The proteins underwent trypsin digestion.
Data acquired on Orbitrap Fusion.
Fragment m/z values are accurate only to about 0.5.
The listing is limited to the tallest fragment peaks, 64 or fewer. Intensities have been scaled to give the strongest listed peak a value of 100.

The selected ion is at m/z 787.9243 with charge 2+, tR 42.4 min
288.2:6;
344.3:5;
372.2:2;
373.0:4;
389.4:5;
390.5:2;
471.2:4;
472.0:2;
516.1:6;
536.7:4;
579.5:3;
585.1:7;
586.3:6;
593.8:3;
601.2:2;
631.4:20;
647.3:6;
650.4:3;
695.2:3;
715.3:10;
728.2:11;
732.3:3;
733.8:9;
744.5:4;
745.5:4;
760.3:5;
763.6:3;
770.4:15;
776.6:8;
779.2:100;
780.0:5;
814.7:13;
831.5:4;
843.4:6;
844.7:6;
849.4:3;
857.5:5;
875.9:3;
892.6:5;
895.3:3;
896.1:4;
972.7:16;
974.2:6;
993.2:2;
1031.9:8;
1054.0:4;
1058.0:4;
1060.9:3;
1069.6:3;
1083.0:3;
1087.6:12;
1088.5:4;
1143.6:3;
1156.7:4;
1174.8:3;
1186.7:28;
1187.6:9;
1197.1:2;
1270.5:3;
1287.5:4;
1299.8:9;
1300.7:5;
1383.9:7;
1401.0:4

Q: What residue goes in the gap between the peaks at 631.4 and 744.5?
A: The separation is 113.1, consistent with leucine or isoleucine (L/I) at residue mass 113.1.

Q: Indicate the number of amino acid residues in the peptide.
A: The peptide is 13 residues long.

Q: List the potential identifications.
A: QFIVDEVLDDLIR
Estimated confidence: very high, 99%
Lower-ranked matches: none close

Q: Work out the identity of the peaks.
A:
- y2 +IR, 288.2
- y5 +DDL, 631.4
- y6 +L, 744.5
- y8 +EV, 972.7
- y9 +D, 1087.6
- y10 +V, 1186.7
- y11 +I, 1299.8
- y11^2, 650.4
- b3 +QFI, 389.4
- b6 +VDE, 732.3
- b7 +V, 831.5
- y9-18, 1069.6
- b3-17, 372.2
- b5-17, 586.3
- b6-17, 715.3
- b10-18, 1156.7
- precursor-18^2, 779.2
- y9 isotope, 1088.5
- y10 isotope, 1187.6
- y11 isotope, 1300.7

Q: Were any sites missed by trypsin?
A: Count: 0.

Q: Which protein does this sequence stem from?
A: Uncharacterized protein (PTZ04_20785, A0ABT5UXY8), residues 410 to 422 (not unique: other genes encoding it, 2).